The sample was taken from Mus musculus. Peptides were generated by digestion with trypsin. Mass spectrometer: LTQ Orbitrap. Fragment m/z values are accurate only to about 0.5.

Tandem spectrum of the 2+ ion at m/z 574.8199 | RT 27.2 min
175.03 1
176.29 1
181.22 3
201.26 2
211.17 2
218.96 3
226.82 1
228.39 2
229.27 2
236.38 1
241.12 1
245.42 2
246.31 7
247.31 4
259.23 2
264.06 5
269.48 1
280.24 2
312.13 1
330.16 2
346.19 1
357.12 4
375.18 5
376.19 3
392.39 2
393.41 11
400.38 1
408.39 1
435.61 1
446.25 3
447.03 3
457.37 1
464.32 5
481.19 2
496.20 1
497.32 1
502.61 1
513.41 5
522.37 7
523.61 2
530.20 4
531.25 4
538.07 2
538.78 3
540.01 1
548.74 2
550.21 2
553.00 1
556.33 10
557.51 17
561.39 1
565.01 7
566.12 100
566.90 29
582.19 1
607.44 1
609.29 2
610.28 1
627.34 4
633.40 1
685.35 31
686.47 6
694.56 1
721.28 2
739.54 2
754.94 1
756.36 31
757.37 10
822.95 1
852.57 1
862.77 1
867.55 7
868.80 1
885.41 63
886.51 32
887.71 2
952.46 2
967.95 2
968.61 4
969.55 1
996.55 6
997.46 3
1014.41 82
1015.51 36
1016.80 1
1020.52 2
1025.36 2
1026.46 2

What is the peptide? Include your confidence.
K(+6.02)EEAYELVR(+6.02)
Estimated confidence: secure, 99%
Lower-ranked matches: -

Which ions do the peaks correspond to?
{"566.12": "p-H2O++", "1014.41": "y8", "885.41": "y7", "1015.51": "y8 13C", "886.51": "y7 13C", "756.36": "y6 or b6", "685.35": "y5", "393.41": "y3 or b3", "246.31": "b2-H2O", "867.55": "y7-H2O", "522.37": "y4", "996.55": "y8-H2O", "686.47": "y5 13C", "375.18": "b3-H2O", "264.06": "b2", "464.32": "b4", "968.61": "b8", "627.34": "b5", "181.22": "y1", "446.25": "b4-H2O", "280.24": "y2", "969.55": "b8 13C"}

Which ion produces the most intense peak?
Peak at m/z 566.12, assigned p-H2O++: the whole peptide after loss of water.

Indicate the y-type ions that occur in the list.
y1, y2, y4, y5, y7 and y8.

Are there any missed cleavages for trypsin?
Count: 0.

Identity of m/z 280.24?
At m/z 280.24: y2, corresponding to the last 2 residues (VR), charge 1+.